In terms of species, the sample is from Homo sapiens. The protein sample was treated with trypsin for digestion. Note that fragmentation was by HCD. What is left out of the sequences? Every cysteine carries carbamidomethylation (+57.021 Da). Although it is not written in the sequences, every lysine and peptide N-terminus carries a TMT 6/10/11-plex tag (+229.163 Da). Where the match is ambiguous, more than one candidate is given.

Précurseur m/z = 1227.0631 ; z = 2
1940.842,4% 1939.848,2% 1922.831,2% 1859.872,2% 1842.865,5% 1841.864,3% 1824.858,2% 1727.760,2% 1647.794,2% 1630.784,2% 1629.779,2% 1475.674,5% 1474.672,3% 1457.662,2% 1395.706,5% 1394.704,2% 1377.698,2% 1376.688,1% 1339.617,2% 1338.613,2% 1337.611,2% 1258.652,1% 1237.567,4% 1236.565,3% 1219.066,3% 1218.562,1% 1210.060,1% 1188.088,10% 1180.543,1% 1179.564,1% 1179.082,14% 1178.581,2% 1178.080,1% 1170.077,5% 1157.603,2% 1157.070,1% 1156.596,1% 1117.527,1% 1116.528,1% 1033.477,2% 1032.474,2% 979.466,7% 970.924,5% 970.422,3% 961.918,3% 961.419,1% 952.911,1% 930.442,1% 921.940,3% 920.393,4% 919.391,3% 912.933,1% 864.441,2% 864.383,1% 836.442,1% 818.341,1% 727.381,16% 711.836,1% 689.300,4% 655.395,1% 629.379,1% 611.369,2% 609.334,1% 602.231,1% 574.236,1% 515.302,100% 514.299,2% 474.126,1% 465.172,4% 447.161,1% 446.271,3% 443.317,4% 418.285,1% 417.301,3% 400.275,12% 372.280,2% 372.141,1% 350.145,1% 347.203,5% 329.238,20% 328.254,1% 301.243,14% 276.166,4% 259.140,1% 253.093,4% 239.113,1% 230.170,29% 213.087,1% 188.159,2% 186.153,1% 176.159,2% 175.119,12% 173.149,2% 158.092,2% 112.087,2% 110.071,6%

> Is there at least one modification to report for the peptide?
Yes: phosphorylation on Y15.

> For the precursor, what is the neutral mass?
2452.112 Da [(m/z − 1.00728) × 2].

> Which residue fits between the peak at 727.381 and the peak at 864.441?
The gap is 137.060, which matches histidine (H), residue mass 137.059.

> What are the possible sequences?
  VADPDHDHTGFLTEY[+79.9663]VATR (99%)

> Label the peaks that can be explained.
- Imm-H, 110.071
- Imm-R-NH3, 112.087
- y1-NH3, 158.092
- y1, 175.119
- int(DP), 213.087
- tag ion, 230.170
- int(HT), 239.113
- int(DH), 253.093
- y2-NH3, 259.140
- y2, 276.166
- a1, 301.243
- b1, 329.238
- y3, 347.203
- int(PDH), 350.145
- a2, 372.280
- b2, 400.275
- y4, 446.271
- int(DPDH), 465.172
- int(TEY[+79.9663]), 474.126
- b3, 515.302
- int(PDHDH), 602.231
- y5, 689.300
- b5, 727.381
- y6, 818.341
- a6, 836.442
- b6, 864.441
- y7, 919.391
- b7, 979.466
- y8, 1032.474
- y8 13C, 1033.477
- b8, 1116.528
- b8 13C, 1117.527
- parent-H3PO4²⁺, 1178.080
- parent-H3PO4²⁺ 13C, 1178.581
- parent-NH3²⁺, 1218.562
- parent-NH3²⁺ 13C, 1219.066
- y10, 1236.565
- y11, 1337.611
- y11 13C, 1338.613
- y11 13C2, 1339.617
- y12, 1474.672

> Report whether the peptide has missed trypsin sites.
It has none.